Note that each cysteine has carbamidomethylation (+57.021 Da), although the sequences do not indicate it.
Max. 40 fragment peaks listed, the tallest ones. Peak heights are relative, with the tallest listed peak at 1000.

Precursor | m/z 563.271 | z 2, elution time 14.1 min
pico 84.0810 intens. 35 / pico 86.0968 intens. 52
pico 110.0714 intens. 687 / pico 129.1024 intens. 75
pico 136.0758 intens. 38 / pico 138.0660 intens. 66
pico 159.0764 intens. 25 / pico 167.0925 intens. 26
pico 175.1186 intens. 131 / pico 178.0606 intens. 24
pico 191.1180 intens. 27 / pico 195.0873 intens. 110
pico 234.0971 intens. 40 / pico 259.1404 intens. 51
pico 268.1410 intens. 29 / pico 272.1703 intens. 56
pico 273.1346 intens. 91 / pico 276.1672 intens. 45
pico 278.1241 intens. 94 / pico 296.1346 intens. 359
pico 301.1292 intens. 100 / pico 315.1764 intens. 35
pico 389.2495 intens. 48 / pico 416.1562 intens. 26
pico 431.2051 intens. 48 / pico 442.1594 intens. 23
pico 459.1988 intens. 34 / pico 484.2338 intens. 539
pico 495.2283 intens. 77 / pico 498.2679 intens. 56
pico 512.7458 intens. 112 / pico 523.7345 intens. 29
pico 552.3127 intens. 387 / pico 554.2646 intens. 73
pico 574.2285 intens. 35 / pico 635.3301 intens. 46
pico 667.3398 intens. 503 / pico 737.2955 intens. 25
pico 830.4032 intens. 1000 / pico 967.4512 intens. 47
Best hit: TGHYDYLTR - 99%
Modified residues: none
Molecular formula: C50H72N14O16
Calculated monoisotopic mass: 1124.5251 Da
Matched intensity: 88%
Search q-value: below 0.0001
From protein: SMP-30/Gluconolactonase/LRE-like region domain-containing protein (SMACR_06488, A0A8S8ZM65)
Protein positions: 97-105
Species: Sordaria macrospora
Annotated peaks:
86.0968,imm L/I
110.0714,imm H
136.0758,imm Y
159.0764,b2
167.0925,GH-CO internal
175.1186,y1
195.0873,GH internal
259.1404,y2-NH3
268.1410,a3
273.1346,HY-CO internal
276.1672,y2
278.1241,b3-H2O
296.1346,b3
301.1292,HY internal
389.2495,y3
416.1562,HYD internal
431.2051,a4
442.1594,YDY internal
459.1988,b4
484.2338,y7(2+)
512.7458,y8(2+)
552.3127,y4
554.2646,p-H2O(2+)
574.2285,b5
667.3398,y5
830.4032,y6

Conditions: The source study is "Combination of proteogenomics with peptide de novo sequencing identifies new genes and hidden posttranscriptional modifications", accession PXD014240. organism=Sordaria macrospora. Recorded for this sample: strain: R19027 (wild type); genotype: wild type; genome: PRJNA391581; material: mycelium; time: 7 days; medium: BMM liquid medium; method: trypsin digestion, pH 8. Protease: trypsin.